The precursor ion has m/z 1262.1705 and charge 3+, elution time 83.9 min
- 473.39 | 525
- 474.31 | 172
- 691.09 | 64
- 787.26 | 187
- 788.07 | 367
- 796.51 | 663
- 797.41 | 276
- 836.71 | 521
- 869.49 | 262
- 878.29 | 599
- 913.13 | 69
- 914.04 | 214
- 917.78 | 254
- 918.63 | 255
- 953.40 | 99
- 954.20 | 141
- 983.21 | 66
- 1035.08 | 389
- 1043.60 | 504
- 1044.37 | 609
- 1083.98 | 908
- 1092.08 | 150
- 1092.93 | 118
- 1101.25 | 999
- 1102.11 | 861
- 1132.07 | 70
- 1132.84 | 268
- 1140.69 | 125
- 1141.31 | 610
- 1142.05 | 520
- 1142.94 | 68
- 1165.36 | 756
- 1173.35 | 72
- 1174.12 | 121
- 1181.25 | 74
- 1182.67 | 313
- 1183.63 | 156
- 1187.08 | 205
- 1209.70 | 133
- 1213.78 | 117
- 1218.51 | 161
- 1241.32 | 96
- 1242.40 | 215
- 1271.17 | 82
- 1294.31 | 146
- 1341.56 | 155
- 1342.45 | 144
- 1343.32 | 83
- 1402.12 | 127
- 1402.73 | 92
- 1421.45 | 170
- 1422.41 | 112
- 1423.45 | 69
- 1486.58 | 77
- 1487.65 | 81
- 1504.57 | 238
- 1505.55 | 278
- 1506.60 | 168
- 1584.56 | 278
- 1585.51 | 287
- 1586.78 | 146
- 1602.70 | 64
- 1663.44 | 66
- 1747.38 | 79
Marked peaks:
1101.25,y17^2
796.51,y12^2
878.29,y13^2
473.39,y2
1043.60,y16^2
1182.67,y18^2
1585.51,b13 iso1
1584.56,b13
1132.84,y27^3
474.31,y2 iso1
1421.45,b12
1218.51,y19^2
1092.08,y17-H2O^2
1140.69,b20-H3PO4^2
1422.41,b12 iso1
1402.73,b24-H3PO4^2
1487.65,b13-H3PO4 iso1
1486.58,b13-H3PO4
983.21,b8
691.09,b6
Possible identities:
1) (ac)-SYPADDYES(ph)EAAYDPYAYPSDYDMHTGDPK(tmt) (0.35)
2) (ac)-SYPADDYESEAAYDPYAYPSDYDMHT(ph)GDPK(tmt) (0.25)
3) (ac)-SYPADDYESEAAYDPYAYPS(ph)DYDMHTGDPK(tmt) (0.15)
4) (ac)-S(ph)YPADDYESEAAYDPYAYPSDYDMHTGDPK(tmt) (0.05)
From protein: Eukaryotic translation initiation factor 3 subunit L (EIF3L, Q9Y262); Protein's organism: Homo sapiens

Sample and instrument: The material is from Homo sapiens. Sample conditions: strain: HEK293T; material: cells; extract: phosphopeptide enrichment (Fe-NTA); fraction: 3. Proteins were cut into peptides with trypsin. Peptides were fragmented with CID and the spectra were recorded on Orbitrap Fusion Lumos. Fragment masses are of low resolution, good to about 0.5 m/z.